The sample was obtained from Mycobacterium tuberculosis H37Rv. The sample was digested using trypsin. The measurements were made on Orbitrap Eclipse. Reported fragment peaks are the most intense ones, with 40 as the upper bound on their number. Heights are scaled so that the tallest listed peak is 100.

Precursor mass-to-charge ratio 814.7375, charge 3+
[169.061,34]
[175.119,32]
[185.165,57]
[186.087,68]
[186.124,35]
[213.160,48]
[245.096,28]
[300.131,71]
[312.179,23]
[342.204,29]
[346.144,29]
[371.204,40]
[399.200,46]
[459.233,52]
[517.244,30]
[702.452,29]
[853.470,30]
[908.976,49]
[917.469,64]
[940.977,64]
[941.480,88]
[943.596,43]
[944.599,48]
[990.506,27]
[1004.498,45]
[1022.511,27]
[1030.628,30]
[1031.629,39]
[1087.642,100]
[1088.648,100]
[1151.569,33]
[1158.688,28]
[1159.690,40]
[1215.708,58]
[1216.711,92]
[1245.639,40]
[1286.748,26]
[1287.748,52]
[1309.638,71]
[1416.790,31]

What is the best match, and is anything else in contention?
GQNVYPM[Oxidation]TLLGTFSPYM[Oxidation]VVHR
Confidence in the match: near certain, 99%

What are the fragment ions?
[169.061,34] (b2-NH3)
[175.119,32] (y1)
[185.165,57] (n/a)
[186.087,68] (b2)
[186.124,35] (n/a)
[213.160,48] (n/a)
[245.096,28] (n/a)
[300.131,71] (b3)
[312.179,23] (y2)
[342.204,29] (n/a)
[346.144,29] (int. PM[Oxidation]T)
[371.204,40] (a4)
[399.200,46] (b4)
[459.233,52] (y7²⁺)
[517.244,30] (n/a)
[702.452,29] (n/a)
[853.470,30] (y7-CH4SO)
[908.976,49] (y16-CH4SO²⁺)
[917.469,64] (y7)
[940.977,64] (y16²⁺)
[941.480,88] (y16²⁺+i)
[943.596,43] (n/a)
[944.599,48] (n/a)
[990.506,27] (y17-CH4SO²⁺)
[1004.498,45] (y8)
[1022.511,27] (y17²⁺)
[1030.628,30] (n/a)
[1031.629,39] (n/a)
[1087.642,100] (n/a)
[1088.648,100] (n/a)
[1151.569,33] (y9)
[1158.688,28] (n/a)
[1159.690,40] (n/a)
[1215.708,58] (n/a)
[1216.711,92] (n/a)
[1245.639,40] (y11-CH4SO)
[1286.748,26] (n/a)
[1287.748,52] (n/a)
[1309.638,71] (y11)
[1416.790,31] (n/a)
Probable second peptide in the scan: VLEAGAGSGALTLSLLR/2 at m/z 814.47, with b2 213.160, b3 342.204, y6 702.452, y9 943.596, y10 1030.628, y11 1087.642, y12 1158.688, y13 1215.708, y14 1286.748